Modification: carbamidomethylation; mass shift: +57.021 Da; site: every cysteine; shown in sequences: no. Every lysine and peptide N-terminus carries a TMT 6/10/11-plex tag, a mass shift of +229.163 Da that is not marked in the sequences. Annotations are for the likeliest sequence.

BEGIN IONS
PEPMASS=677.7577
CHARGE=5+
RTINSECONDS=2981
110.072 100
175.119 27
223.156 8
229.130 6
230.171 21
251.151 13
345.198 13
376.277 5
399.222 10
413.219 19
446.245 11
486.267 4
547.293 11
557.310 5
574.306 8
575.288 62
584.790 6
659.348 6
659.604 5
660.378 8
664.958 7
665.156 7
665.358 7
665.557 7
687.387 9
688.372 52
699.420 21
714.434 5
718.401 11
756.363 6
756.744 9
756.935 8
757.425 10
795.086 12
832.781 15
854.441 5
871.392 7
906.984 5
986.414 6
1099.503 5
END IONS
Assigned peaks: H immonium (110.072); b3 (575.288); b4 (688.372); y1 (175.119); whole tag (230.171); b5^2 (413.219); internal-LH (251.151); b1 (345.198); a3 (547.293); b2 (446.245); a4 (660.378); internal-LH-CO (223.156); precursor-CH4SO^5 M+1 (665.156); precursor-CH4SO^5 M+2 (665.358); precursor-CH4SO^5 (664.958); precursor-CH4SO^5 M+3 (665.557); b8^2 (584.790); y4-CH4SO (486.267)
Sequences that fit:
1. DTQ[Deamidated]LHLDDALRGQDDLKEQLAM[Oxidation]VER, fairly high
Molecular formula: C137[13C]8H240N38[15N]2O50S
Calculated monoisotopic mass: 3383.7397 Da
Precursor mass error: +3.7 ppm
From protein: Myosin-4 (Myh4, Q5SX39)
Protein positions: 1656-1680
Protein's organism: Mus musculus
Neutral mass: 3383.752 Da

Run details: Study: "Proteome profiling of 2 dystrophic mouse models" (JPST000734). organism=Mus musculus. Proteolytic enzyme: trypsin. Setup: Q Exactive, HCD.